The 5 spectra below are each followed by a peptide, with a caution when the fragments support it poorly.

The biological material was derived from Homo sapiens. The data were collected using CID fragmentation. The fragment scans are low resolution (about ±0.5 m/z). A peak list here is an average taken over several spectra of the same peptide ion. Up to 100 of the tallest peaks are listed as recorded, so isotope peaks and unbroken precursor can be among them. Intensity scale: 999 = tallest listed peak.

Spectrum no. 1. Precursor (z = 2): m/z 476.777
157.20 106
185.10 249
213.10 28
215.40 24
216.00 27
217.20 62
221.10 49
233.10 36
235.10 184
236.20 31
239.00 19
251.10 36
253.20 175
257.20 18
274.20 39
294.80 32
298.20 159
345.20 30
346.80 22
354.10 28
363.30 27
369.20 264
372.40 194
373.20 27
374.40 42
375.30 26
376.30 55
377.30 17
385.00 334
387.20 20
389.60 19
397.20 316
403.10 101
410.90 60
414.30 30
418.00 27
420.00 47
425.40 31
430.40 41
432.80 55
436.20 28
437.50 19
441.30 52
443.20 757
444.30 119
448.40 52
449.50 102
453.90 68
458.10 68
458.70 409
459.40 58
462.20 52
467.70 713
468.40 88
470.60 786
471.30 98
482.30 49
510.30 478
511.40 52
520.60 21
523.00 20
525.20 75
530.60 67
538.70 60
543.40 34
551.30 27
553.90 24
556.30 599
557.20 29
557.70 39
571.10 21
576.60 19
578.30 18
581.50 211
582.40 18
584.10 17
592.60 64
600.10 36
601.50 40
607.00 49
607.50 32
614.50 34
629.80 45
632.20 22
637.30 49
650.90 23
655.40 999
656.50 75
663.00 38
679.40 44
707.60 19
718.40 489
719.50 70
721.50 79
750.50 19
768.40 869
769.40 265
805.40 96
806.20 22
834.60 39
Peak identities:
  235.10 y2
  443.20 y4
  556.30 y5
  655.40 y6
  768.40 y7
  385.00 y7^2+
  185.10 b2
  298.20 b3
  397.20 b4
  510.30 b5
  581.50 b6
  718.40 b7
  805.40 b8
  354.10 y3-H2O
  637.30 y6-H2O
  157.20 a2
  467.70 p-H2O^2+
  444.30 y4 isotope
  511.40 b5 isotope
  557.20 y5 isotope
  582.40 b6 isotope
  656.50 y6 isotope
  719.50 b7 isotope
  769.40 y7 isotope
Call: ALIVLAHSE (confident, 99%)
Molecular formula: C43H73N11O13 | Backbone bonds with an ion: 7 of 8 | Taxon: Homo sapiens

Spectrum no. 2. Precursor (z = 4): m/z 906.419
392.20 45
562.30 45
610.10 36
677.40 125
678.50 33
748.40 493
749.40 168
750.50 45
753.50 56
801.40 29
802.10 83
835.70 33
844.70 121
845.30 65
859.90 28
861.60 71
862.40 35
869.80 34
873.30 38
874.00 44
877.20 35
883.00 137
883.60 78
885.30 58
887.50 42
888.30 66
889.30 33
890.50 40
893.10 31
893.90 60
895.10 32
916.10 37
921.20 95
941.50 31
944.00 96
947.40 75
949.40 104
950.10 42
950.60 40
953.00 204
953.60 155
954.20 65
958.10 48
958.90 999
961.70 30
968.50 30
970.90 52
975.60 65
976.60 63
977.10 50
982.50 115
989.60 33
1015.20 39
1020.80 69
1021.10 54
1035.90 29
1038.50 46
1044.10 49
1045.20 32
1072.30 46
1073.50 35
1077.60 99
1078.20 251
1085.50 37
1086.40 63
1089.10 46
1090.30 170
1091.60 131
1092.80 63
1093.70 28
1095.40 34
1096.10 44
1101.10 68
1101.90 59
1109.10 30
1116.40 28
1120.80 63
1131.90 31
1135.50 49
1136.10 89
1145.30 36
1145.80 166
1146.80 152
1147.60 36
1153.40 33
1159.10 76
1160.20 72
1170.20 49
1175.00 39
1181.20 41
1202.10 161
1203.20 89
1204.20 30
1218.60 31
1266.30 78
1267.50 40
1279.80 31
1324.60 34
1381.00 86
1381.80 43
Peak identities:
  392.20 y4
  562.30 y6
  677.40 y7
  748.40 y8
  861.60 y9
  975.60 y10
  1218.60 y12
  802.10 y16^2+
  953.60 y19^2+
  968.50 b8
  1078.20 b31^3+
  1136.10 b33^3+
  1090.30 b21^2+ or y11
  678.50 y7 isotope
  749.40 y8 isotope
  862.40 y9 isotope
Call: YWCNDGKTPGAVNACHLSCSALLQDNIADAVACAK (confident, 99%)
Molecular formula: C153H240N44O50S4 | Backbone bonds with an ion: 11 of 34 | Taxon: Homo sapiens

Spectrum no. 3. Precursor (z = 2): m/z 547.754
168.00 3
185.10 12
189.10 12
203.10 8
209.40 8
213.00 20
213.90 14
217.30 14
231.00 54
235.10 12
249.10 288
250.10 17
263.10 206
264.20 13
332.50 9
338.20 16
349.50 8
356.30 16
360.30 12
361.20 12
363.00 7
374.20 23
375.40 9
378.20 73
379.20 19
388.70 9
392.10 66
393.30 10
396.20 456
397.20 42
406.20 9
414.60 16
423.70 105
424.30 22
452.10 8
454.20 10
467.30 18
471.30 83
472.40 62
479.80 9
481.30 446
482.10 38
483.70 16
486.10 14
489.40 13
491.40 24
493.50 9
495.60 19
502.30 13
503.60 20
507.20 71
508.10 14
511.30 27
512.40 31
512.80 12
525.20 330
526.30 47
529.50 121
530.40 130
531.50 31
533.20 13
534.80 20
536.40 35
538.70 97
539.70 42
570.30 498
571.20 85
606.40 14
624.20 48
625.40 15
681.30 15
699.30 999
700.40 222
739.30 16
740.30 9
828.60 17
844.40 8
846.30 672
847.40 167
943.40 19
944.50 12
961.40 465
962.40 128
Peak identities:
  249.10 y2
  396.20 y3
  491.40 y8^2+
  213.00 b2
  699.30 b6
  846.30 b7
  423.70 b7^2+
  961.40 b8
  481.30 b8^2+
  231.00 y2-H2O
  378.20 y3-H2O
  538.70 p-H2O^2+
  379.20 y3-H2O isotope
  700.40 b6 isotope
  847.40 b7 isotope
  962.40 b8 isotope
Call: LVDSK[Acetyl]NFDD (likely, 70%); else [Acetyl]-LVDSKNFDD (unlikely, 10%)
Too few site-determining ions to place the modification firmly.
Taxon: Homo sapiens

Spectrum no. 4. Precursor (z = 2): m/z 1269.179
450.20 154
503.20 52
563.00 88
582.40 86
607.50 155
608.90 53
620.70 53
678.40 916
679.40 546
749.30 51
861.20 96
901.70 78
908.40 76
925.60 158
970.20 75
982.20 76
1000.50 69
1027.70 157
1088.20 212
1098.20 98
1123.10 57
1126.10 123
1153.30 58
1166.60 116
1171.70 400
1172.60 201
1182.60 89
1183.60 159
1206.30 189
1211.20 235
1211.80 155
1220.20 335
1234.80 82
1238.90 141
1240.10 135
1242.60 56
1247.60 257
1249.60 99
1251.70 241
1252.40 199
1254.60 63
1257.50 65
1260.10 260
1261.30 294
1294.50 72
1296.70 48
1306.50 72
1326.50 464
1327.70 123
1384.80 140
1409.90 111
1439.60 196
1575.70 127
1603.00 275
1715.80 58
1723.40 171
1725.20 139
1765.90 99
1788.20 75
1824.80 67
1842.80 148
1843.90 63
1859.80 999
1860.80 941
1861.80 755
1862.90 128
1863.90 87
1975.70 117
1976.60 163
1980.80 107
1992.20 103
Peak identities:
  1182.60 y10
  1326.50 y12
  1439.60 y13
  1715.80 y15
  1859.80 y17
  450.20 b4
  563.00 b5
  678.40 b6
  1575.70 b15
  1252.40 y11-NH3
  1842.80 y17-NH3
  1260.10 p-H2O^2+
  1327.70 y12 isotope
  1843.90 y17-NH3 isotope
  1860.80 y17 isotope
Call: VPPRIDSGLYLGSGYFTAIQNLR (probable, 90%)
Molecular formula: C116H181N31O33 | Backbone bonds with an ion: 8 of 22 | Taxon: Homo sapiens

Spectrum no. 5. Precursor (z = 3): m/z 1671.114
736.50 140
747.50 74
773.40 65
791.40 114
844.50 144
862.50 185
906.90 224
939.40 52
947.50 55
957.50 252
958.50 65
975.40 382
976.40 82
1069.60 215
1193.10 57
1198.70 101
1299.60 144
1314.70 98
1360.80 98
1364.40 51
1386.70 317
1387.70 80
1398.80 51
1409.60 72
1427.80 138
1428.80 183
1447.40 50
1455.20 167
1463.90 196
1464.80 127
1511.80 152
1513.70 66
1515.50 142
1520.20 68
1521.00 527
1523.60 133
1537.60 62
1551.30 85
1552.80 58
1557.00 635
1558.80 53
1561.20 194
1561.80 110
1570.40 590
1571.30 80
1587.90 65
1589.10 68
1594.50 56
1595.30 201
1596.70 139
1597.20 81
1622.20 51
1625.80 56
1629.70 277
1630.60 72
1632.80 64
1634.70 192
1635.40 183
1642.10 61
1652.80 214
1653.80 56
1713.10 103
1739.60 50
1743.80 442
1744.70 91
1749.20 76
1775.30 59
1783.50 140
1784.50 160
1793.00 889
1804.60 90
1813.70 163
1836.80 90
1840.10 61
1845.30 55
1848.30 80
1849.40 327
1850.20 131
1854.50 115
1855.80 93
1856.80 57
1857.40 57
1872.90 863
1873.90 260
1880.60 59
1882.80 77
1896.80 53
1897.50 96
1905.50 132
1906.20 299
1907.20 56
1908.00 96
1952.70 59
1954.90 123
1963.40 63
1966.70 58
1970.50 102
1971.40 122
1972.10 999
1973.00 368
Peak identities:
  736.50 y6
  1069.60 y9
  1198.70 y10
  1299.60 y11
  1386.70 y12
  1629.70 y14
  1743.80 y15
  1872.90 y16
  1193.10 y21^2+
  1360.80 y24^2+
  1523.60 y27^2+
  1596.70 y28^2+
  1713.10 y30^2+
  1793.00 y31^2+
  1849.40 y32^2+
  1906.20 y33^2+
  1970.50 y34^2+
  1557.00 y42^3+
  1595.30 y43^3+
  791.40 b8
  862.50 b9
  975.40 b10
  1314.70 b13
  1427.80 b14
  1587.90 b15
  1428.80 b26^2+
  1521.00 b28^2+
  1570.40 b29^2+
  1634.70 b30^2+
  1813.70 b33^2+
  1855.80 y16-NH3
  1954.90 y17-NH3
  773.40 b8-H2O
  844.50 b9-H2O
  957.50 b10-H2O
  1511.80 b28-H2O^2+
  1625.80 b30-H2O^2+
  1804.60 b33-H2O^2+
  947.50 a10
  1972.10 y17 or b36^2+
  958.50 b10-H2O isotope
  976.40 b10 isotope
  1387.70 y12 isotope
  1589.10 b15 isotope
  1630.60 y14 isotope
  1744.70 y15 isotope
  1873.90 y16 isotope
Call: DIDGYGGIALPELIC[Carbamidomethyl]TMFHTSGYDTQAIVENNESTEYGLFQISNK (confident, 99%)
Molecular formula: C220H332N54O76S2 | Backbone bonds with an ion: 24 of 44 | Taxon: Homo sapiens